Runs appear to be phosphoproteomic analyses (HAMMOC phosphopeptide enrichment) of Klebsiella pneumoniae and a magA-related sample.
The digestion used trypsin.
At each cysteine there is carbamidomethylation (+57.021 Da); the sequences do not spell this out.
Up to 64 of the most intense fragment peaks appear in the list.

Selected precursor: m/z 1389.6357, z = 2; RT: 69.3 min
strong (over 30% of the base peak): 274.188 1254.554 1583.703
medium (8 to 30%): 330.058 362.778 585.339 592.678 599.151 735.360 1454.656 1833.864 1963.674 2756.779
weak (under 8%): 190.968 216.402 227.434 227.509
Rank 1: DDGGLAETVSHIESIGGQACSFTGDVR
Posterior probability: 60%
Observed mass: 2777.257 Da
Peak assignments: 274.188 [y2], 1254.554 [y12], 1454.656 [y14], 1583.703 [y15], 1833.864 [y17]